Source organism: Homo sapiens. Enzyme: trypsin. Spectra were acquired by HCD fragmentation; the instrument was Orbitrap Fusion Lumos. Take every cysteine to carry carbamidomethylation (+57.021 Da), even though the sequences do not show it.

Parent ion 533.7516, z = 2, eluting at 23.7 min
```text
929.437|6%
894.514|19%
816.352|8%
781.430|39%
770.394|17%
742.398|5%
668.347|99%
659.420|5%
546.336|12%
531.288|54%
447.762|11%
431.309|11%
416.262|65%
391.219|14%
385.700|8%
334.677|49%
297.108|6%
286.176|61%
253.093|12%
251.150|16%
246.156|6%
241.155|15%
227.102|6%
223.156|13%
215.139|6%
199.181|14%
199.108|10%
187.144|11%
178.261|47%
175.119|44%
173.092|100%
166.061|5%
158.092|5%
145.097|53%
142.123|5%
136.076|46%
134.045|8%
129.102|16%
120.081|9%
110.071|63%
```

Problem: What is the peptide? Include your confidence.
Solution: HIRFSEYD
Probability: 0.98

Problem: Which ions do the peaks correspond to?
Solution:
110.071	imm. H
120.081	imm. F
134.045	y1
136.076	imm. Y
223.156	a2
251.150	b2
297.108	y2
385.700	b6(2+)
742.398	a6
770.394	b6
816.352	y6
929.437	y7
Probable second peptide in the scan: TALIHDGLAR (2+, m/z 533.80): b2 173.092, y1 175.119, y2 246.156, b3 286.176, y4 416.262, y5 531.288, y6 668.347, y7 781.430, y8 894.514